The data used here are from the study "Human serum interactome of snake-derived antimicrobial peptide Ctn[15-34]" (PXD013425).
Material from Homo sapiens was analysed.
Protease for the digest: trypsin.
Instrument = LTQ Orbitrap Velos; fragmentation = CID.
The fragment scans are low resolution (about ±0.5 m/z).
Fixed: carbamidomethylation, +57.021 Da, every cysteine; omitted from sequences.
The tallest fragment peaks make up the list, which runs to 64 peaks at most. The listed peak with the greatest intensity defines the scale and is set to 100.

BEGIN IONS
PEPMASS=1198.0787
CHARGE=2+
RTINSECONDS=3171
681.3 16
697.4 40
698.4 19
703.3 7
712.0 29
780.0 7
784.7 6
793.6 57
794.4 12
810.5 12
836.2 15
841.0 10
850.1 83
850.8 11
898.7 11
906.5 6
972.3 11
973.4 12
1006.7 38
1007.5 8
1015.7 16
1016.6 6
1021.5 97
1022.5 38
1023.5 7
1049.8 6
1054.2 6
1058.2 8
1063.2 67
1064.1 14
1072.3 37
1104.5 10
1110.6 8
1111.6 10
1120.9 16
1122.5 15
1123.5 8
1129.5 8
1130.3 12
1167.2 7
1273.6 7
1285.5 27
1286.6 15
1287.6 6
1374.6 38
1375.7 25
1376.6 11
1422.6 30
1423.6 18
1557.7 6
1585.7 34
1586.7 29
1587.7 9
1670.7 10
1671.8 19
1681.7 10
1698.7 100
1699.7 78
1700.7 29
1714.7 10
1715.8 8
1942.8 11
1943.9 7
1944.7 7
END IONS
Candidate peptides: {"FFTREPQDTYHYLPFSLPH": "99%"}
Mods: none; Elemental formula: C115H155N27O30; Matched intensity: 69%; Cleavages seen: 10 of 18; From protein: Clusterin (CLU, P10909); Observed mass: 2394.143 Da; Termini: one end was not made by the enzyme; Order not fixed by the main ion series: F1-E5, P6-Q7, P14-F15, S16-L17, P18-H19
Annotated peaks:
b5 681.3
y6 697.4
y6 iso1 698.4
b11++ 712.0
b12++ 793.6
y7 810.5
b13++ 850.1
b7 906.5
y8 973.4
b8 1021.5
b8 iso1 1022.5
b17++ 1072.3
b9-H2O 1104.5
y9 1110.6
b9 1122.5
b9 iso1 1123.5
y10 1273.6
b10 1285.5
b10 iso1 1286.6
y11 1374.6
y11 iso1 1375.7
b11 1422.6
b11 iso1 1423.6
a12 1557.7
b12 1585.7
b12 iso1 1586.7
a13 1670.7
b13-NH3 1681.7
b13 1698.7
b13 iso1 1699.7
b15 1942.8
b15 iso1 1943.9